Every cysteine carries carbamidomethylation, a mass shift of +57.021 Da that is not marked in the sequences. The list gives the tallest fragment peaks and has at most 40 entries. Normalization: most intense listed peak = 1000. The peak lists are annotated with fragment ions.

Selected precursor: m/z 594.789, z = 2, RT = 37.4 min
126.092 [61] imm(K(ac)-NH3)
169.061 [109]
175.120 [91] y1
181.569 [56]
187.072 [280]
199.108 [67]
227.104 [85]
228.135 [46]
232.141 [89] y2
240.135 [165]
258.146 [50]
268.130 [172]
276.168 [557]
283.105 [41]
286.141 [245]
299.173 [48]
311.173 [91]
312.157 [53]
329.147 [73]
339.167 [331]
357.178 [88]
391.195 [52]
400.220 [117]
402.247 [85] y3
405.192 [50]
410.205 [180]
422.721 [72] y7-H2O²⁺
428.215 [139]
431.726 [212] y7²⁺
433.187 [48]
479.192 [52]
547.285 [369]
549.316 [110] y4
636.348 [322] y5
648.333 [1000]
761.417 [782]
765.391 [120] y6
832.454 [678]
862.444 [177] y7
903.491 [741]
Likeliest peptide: (pyro)-QTNPESFK(ac)GR
Posterior probability: 99%
Could also be: n/a
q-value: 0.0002 | Species: Saccharomyces cerevisiae | Observed mass: 1187.563 Da

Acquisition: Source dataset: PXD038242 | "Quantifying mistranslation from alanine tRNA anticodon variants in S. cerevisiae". Species sampled: Saccharomyces cerevisiae. Sample details: material: cells; medium: medium lacking leucine and uracil. Protein cleavage by trypsin. MS2 spectra: HCD, acquired on Orbitrap Eclipse.